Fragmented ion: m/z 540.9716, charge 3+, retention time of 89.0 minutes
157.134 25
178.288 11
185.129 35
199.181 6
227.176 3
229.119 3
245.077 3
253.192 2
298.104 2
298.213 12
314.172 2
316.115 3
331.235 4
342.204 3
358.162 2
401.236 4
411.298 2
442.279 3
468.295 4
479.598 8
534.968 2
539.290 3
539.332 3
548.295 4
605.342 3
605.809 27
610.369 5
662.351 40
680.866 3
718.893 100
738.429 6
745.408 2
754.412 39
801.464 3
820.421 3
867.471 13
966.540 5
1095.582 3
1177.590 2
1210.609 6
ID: LALLDEVEQAAHALK [very high, 99%]
Modified residues: none; Matched intensity: 90%; Protein: UPF0231 protein YacL (yacL, P0A8E6); Protein's organism: Escherichia coli; Precursor neutral mass: 1619.893 Da; Order not fixed by the main ion series: A13-K15
Assigned peaks:
y(13)^2: 718.893
y(12)^2: 662.351
y(14)^2: 754.412
b(2): 185.129
y(11)^2: 605.809
a(2): 157.134
y(8): 867.471
b(3): 298.213
y(13)^3: 479.598
y(11): 1210.609
internal-LL-CO: 199.181
y(7): 738.429
y(6): 610.369
y(9): 966.540
y(10)^2: 548.295
y(4): 468.295
y(3): 331.235
internal-LL: 227.176
internal-LLD: 342.204
internal-DE: 245.077
y(5): 539.332
y(10): 1095.582
internal-LD: 229.119
y(10)-H2O^2: 539.290
b(4): 411.298
y(14)-H2O^2: 745.408
internal-LDE: 358.162
p-H2O^3: 534.968

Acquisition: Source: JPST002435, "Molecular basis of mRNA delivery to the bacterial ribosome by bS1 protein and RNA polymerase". Derived from Escherichia coli. Recorded for this sample: fraction: peptide SEC fraction 9. For digestion, trypsin was used. Fragmentation: HCD; instrument: Orbitrap Fusion Lumos.